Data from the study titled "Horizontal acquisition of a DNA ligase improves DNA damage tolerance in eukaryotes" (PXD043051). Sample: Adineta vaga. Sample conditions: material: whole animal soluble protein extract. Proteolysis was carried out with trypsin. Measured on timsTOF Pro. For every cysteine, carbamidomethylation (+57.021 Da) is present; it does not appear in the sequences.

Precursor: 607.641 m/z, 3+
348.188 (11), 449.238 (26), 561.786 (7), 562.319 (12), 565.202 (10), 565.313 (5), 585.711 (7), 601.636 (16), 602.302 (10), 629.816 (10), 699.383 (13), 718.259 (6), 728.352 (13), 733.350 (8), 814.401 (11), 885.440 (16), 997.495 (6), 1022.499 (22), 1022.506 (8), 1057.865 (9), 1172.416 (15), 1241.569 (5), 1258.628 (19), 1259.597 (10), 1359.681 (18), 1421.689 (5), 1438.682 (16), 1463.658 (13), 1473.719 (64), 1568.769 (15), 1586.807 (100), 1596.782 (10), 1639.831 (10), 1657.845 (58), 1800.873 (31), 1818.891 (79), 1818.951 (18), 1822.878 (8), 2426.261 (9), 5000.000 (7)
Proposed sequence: YAINTHVHADHITGSGK
Reliability: very high, 99%
Modifications: none; Molecular formula: C79H121N25O25; Calculated monoisotopic mass: 1819.8965 Da; Matched intensity: 61%; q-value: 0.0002; Neutral mass: 1819.901 Da; Residues whose order the peaks leave open: H6-V7, G14-K17
Marked peaks: 449.24 = y5; 562.32 = y6 +I; 699.38 = y7 +H; 814.40 = y8 +D; 885.44 = y9 +A; 1022.50 = y10 +H; 1258.63 = y12 +HV; 629.82 = y12++; 1359.68 = y13 +T; 1586.81 = y15 +IN; 1657.85 = y16 +A; 348.19 = b3 +YAI; 1259.60 = b11; 1473.72 = b13 +IT; 1568.77 = y15-H2O; 1639.83 = y16-H2O; 1241.57 = b11-H2O; 728.35 = b13-H2O++; 601.64 = precursor-H2O+++